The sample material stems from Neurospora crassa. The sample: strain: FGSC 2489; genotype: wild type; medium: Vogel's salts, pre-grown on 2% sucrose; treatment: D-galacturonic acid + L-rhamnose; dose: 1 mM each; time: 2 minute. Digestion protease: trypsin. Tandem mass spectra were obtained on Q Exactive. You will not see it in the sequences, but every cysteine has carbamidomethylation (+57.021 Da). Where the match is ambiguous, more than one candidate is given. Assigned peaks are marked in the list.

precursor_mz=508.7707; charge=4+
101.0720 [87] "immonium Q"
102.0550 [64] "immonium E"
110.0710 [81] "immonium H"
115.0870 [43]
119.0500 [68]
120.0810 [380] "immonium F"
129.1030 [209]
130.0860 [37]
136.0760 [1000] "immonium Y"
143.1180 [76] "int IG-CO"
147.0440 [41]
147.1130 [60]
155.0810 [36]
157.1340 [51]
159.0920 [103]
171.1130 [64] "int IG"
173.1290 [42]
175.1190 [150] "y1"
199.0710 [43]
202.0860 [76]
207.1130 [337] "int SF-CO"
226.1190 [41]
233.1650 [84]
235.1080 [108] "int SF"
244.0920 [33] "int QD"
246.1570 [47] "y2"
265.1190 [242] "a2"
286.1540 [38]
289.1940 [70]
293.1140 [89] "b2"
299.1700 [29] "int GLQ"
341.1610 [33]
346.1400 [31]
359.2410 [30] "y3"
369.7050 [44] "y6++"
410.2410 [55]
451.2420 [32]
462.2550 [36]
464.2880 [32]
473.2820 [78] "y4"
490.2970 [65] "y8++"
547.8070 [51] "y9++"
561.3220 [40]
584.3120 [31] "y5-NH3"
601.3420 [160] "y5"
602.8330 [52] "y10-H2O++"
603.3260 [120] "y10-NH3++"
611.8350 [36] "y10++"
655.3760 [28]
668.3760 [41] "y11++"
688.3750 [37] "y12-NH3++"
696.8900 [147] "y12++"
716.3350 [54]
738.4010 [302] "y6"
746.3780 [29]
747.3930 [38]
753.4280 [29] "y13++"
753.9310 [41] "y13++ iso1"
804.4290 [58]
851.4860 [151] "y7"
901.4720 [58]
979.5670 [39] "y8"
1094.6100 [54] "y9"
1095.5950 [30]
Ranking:
1) YESFIGLQDKLHQNLAR, confident
Chemical formula: C91H142N26O27; Calculated mass: 2031.0538 Da; Intensity explained: 73%; Bonds covered: 14 of 16; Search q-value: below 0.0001; Protein: phenylalanine--tRNA ligase (NCU08888, Q1K6A2); Residues: 127-143; Neutral mass: 2031.054 Da